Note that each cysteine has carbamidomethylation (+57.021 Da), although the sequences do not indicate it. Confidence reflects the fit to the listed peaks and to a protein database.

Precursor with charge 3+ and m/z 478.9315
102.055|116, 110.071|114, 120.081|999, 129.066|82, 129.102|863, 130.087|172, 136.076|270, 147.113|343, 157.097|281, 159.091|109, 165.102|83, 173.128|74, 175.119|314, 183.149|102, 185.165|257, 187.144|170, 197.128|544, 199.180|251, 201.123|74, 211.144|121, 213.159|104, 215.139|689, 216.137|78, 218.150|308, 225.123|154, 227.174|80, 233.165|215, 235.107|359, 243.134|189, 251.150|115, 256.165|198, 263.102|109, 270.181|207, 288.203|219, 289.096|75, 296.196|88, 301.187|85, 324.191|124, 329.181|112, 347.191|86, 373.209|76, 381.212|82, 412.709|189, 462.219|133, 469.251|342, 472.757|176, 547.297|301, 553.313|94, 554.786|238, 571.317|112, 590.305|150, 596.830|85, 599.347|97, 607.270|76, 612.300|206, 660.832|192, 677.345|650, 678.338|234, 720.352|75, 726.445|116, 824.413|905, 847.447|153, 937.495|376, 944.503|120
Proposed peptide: ELVGVIFSKDEAK
Chance of being right: 99%
Mods: none
Calculated mass: 1433.7766 Da
Share of listed intensity explained: 62%
Bond coverage: 9 of 12
Measured neutral mass: 1433.773 Da
Order taken from the database: E1-L2, G4-V5, S8-K9
Assignments:
a1+ 102.055
immonium F 120.081
y1-H2O+ 129.102
y1-NH3+ 130.087
y1+ 147.113
int VG 157.097
int LV-CO 185.165
y2-NH3+ 201.123
int LV 213.159
a2+ 215.139
y2+ 218.150
b2-H2O+ 225.123
int FS 235.107
b2+ 243.134
int VGV 256.165
int LVG 270.181
b3-H2O+ 324.191
y3-H2O+ 329.181
y3+ 347.191
b4-H2O+ 381.212
y7++ 412.709
y4+ 462.219
y8++ 469.251
y10++ 547.297
y11++ 596.830
y6+ 677.345
y7+ 824.413
y8+ 937.495

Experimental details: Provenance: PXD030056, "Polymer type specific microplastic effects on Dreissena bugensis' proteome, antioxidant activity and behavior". In terms of species, the sample is from Dreissena rostriformis bugensis. Digestive gland lysed in urea/thiourea/CHAPS buffer, sonicated, reduced, alkylated and trypsin-digested in solution; nano-LC on PepMap C18 (50 cm) with 170 min gradient; Q Exactive HF-X data-dependent acquisition, top 15. Experimental condition: material: digestive gland. Protease used: trypsin. What were the spectra measured on? Q Exactive HF-X.